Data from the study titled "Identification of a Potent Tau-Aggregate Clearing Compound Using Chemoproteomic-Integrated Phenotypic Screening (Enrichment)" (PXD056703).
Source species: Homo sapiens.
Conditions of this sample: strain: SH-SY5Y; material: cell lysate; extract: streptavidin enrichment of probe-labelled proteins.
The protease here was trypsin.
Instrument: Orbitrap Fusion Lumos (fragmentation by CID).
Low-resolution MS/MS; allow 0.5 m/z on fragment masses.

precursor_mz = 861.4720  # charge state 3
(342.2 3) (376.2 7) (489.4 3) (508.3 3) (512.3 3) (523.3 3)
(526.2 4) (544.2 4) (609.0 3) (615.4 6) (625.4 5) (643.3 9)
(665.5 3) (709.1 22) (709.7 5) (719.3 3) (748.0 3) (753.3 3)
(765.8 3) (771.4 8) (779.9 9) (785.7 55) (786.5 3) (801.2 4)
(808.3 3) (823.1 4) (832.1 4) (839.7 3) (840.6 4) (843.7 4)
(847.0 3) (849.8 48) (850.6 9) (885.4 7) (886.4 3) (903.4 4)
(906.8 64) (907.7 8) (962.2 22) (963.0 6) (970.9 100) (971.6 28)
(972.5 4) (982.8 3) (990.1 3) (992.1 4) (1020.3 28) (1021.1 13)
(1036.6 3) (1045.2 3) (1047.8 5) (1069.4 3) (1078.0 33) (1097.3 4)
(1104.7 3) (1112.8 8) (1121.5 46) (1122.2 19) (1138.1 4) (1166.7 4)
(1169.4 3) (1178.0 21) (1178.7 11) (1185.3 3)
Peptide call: VELSDVQNPAISITENVLHFK[TMT6plex]
Posterior probability: 0.99
Chemical formula: C113[13C]4H189N28[15N]O36
Theoretical neutral mass: 2581.3955 Da
Explained intensity: 69%
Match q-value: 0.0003
From protein: Very-long-chain (3R)-3-hydroxyacyl-CoA dehydratase 3 (HACD3, Q9P035)
Measured neutral mass: 2581.394 Da
Fragment annotation: 342.2 b3 | 376.2 y1 | 523.3 y2 | 526.2 b5-H2O | 544.2 b5 | 625.4 b6-H2O | 643.3 b6 | 709.1 y10++ | 771.4 b7 | 785.7 y19+++ | 849.8 y13++ | 885.4 b8 | 886.4 b8 M+1 | 906.8 y14++ | 962.2 b18++ | 970.9 y15++ | 1020.3 y16++ | 1078.0 y17++ | 1121.5 y18++ | 1166.7 b11 | 1178.0 y19++